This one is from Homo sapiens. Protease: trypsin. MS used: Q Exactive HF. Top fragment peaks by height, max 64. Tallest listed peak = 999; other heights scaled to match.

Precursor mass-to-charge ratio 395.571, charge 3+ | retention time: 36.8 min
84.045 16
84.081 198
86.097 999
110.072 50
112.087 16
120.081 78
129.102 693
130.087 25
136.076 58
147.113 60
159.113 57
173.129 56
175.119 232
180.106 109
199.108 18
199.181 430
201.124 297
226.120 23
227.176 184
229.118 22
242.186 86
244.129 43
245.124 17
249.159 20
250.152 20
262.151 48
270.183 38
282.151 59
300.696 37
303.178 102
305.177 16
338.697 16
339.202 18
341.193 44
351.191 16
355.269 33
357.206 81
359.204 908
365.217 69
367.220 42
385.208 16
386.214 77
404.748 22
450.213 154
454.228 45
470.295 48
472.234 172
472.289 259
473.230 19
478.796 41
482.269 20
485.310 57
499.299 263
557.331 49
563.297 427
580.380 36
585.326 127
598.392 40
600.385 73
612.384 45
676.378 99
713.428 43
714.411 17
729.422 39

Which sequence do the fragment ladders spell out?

Charge 3+ and m/z 395.571 put the neutral mass of the precursor at 1183.691 Da.

y series, C-terminal residue first, counted from water plus a proton (19.018):
y1 175.119: +156.101 = R
y2 262.151: +87.032 = S
y3 359.204: +97.053 = P
y4 472.289: +113.085 = L/I
y5 600.385: +128.096 = K
What remains between the final y ion and the whole peptide (MH+)? 584.31 = an open gap

b ions, from the N-terminus, starting at a proton (1.007):
b2 229.118: +228.111 = possibly D + L/I, or E + V, or M + P (order not shown)
b4 472.234: +243.116 = possibly D + K, or G + W, or R + S (order not shown)
b5 585.326: +113.092 = L/I
b6 713.428: +128.102 = K

The steps fix <228.111><243.116>LKLPSR, where a mass stands for residues that they leave open. I and L are not distinguished.

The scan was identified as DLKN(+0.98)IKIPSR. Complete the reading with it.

DL accounts for the 228.111 gap (calc. 228.111).
KN(+0.98) accounts for the 243.116 gap (calc. 243.122).
Its calculated mass is 1183.692 Da, and the precursor gives 1183.691.

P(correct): 99%
Fragment ions: 175.119 y1, 262.151 y2, 359.204 y3, 180.106 y3++, 472.289 y4, 600.385 y5, 300.696 y5++, 478.796 y8++, 229.118 b2, 472.234 b4, 585.326 b5, 713.428 b6, 245.124 y2-NH3, 341.193 y3-H2O, 339.202 b3-H2O, 454.228 b4-H2O, 404.748 b7-H2O++, 201.124 a2, 557.331 a5, 242.186 int(LK), 244.129 int(KN(+0.98)), 355.269 int(IKI), 470.295 int(LKN(+0.98)I), 485.310 int(KN(+0.98)IK), 84.081 K-NH3 immonium, 86.097 L/I immonium, 112.087 R-NH3 immonium